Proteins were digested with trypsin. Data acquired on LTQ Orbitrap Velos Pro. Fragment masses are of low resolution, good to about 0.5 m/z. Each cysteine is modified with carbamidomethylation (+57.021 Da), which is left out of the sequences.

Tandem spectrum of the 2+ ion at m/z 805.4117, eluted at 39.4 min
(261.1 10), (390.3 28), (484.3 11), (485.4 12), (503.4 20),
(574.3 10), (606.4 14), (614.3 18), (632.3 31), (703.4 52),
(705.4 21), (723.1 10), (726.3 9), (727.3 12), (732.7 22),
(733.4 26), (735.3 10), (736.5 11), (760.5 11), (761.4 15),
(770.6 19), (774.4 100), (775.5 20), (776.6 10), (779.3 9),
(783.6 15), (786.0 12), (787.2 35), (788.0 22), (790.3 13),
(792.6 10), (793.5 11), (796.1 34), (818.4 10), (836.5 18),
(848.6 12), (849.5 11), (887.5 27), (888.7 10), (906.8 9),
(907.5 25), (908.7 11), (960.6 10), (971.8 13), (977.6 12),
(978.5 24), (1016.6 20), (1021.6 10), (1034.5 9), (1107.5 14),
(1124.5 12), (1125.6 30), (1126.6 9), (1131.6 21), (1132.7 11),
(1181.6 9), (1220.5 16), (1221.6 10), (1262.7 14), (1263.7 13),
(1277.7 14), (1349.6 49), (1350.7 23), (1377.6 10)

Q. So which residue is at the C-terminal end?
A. Lysine (K)

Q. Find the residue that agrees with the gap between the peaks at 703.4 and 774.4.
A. The gap equals 71.0 and corresponds to alanine (A), which has a residue mass of 71.0.

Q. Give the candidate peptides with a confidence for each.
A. FLSMDEIAAEIGVSK
Confidence: 99%

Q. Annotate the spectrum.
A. y4 (390.3); y5 (503.4); y6 (632.3); y7 (703.4); y8 (774.4); y9 (887.5); y10 (1016.6); y11 (1131.6); y12 (1262.7); y13 (1349.6); b2 (261.1); b7 (836.5); b8 (907.5); b9 (978.5); b10 (1107.5); b11 (1220.5); b12 (1277.7); y5-H2O (485.4); b6-H2O (705.4); b7-H2O (818.4); p-H2O++ (796.1); y8 isotope (775.5); y9 isotope (888.7); b8 isotope (908.7); y11 isotope (1132.7); b11 isotope (1221.6); y12 isotope (1263.7); y13 isotope (1350.7)

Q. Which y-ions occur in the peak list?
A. y4, y5, y6, y7, y8, y9, y10, y11, y12 and y13.

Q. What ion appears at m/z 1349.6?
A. The peak at m/z 1349.6 is the ion y13, which here means the last 13 residues (SMDEIAAEIGVSK), charge 1+.

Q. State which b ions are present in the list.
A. b2, b7, b8, b9, b10, b11 and b12.